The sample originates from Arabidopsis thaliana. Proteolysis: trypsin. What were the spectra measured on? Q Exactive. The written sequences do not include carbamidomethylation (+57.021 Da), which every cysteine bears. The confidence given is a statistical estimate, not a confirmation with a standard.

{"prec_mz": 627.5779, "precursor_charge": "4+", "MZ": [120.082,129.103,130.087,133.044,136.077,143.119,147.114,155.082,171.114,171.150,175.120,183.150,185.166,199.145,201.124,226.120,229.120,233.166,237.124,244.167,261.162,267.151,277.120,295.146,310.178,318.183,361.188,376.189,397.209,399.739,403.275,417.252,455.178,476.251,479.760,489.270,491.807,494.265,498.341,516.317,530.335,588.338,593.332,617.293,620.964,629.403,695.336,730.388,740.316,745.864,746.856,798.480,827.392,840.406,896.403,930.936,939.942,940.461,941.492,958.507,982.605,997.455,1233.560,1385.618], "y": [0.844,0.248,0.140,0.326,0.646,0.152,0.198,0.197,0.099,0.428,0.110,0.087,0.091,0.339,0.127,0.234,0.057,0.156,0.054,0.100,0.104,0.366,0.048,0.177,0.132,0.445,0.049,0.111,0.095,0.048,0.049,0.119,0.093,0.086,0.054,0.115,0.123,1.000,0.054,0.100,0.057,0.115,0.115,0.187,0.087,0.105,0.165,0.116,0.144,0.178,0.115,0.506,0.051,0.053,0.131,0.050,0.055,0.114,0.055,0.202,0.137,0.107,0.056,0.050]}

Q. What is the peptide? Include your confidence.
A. VVIFGLPGAYTGVCSQQHVPSYK (confident, 99%)

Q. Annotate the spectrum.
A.
m/z 120.08: immonium F
m/z 129.10: y(1)-H2O+
m/z 130.09: y(1)-NH3+
m/z 133.04: immonium C(cam)
m/z 136.08: immonium Y
m/z 143.12: int. GL-CO
m/z 147.11: y(1)+
m/z 155.08: int. PG
m/z 171.11: int. GL
m/z 171.15: a(2)+
m/z 199.15: b(2)+
m/z 226.12: int. PGA
m/z 233.17: int. IF-CO
m/z 261.16: int. IF
m/z 310.18: y(2)+
m/z 318.18: int. IFG
m/z 397.21: y(3)+
m/z 417.25: int. VIFG
m/z 476.25: y(4)-H2O+
m/z 494.27: y(4)+
m/z 516.32: b(5)+
m/z 593.33: y(5)+
m/z 617.29: y(10)++
m/z 629.40: b(6)+
m/z 695.34: y(12)++
m/z 730.39: y(6)+
m/z 745.86: y(13)++
m/z 827.39: y(14)++
m/z 930.94: y(17)-H2O++
m/z 939.94: y(17)++
m/z 1233.56: y(10)+

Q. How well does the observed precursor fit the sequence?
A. The error is +5.8 ppm, given a calculated m/z of 627.5742.